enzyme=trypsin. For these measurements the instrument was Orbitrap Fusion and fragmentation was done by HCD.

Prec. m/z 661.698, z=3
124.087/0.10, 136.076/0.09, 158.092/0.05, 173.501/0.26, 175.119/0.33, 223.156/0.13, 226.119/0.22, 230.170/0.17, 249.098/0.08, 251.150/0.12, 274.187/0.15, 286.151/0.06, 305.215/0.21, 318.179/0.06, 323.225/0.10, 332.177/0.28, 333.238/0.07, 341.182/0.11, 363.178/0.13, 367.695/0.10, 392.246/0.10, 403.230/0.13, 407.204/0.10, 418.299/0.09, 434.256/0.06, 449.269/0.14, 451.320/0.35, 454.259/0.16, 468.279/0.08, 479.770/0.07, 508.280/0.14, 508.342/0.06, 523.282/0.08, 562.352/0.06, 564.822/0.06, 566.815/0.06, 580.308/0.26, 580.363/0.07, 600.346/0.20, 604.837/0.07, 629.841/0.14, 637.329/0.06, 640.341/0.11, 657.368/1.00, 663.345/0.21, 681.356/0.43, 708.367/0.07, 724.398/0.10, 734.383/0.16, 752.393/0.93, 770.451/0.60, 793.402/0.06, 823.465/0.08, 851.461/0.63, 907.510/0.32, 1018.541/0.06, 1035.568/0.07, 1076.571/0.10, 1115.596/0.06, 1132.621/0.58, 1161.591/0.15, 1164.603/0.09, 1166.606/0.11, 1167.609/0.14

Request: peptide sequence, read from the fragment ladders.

With m/z 661.698 and charge 3+, the precursor has a neutral mass of 1982.072 Da.

From the C-terminus, the y series, with water plus one proton (19.018) as its origin:
y1 175.119: +156.101 = R
y 600.346: +425.227 = a stretch of undetermined residues
y 657.368: +57.022 = G
y 770.451: +113.083 = L/I
y 907.510: +137.059 = H
y 1035.568: +128.058 = Q
y 1132.621: +97.053 = P
The whole peptide (MH+) lies 850.46 above the last y ion, matching a stretch of undetermined residues

Starting from a proton (1.007), the b series reads from the N-terminus:
b1 392.246: +391.239 = S with the terminal +304.21
b2 449.269: +57.023 = G
b3 580.308: +131.039 = M
b4 681.356: +101.048 = T
b5 752.393: +71.037 = A
b6 851.461: +99.068 = V
b8 1076.571: +225.110 = a mass that would fit P + Q

The steps fix (+304.21)-SGMTAVPQHLG(425.227 Da)R, where a mass stands for residues that they leave open. L is written for L/I.

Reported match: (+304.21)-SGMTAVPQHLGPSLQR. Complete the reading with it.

PSLQ accounts for the 425.227 gap (calc. 425.227).
The whole peptide comes to 1982.069 Da, against 1982.072 measured.

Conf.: 99%
Matched peaks: y1-17 = 158.092, y1 = 175.119, int HL-28 = 223.156, int PQ = 226.119, int HL = 251.150, y2-17 = 286.151, intact tag = 305.215, int PQH = 363.178, b1 = 392.246, b2 = 449.269, y8(2+) = 454.259, y10(2+) = 566.815, b3 = 580.308, y5 = 600.346, y6-17 = 640.341, y6 = 657.368, b4-18 = 663.345, b4 = 681.356, a5 = 724.398, b5-18 = 734.383, b5 = 752.393, y7 = 770.451, a6 = 823.465, b6 = 851.461, y8 = 907.510, y9-17 = 1018.541, y9 = 1035.568, b8 = 1076.571, y10-17 = 1115.596, y10 = 1132.621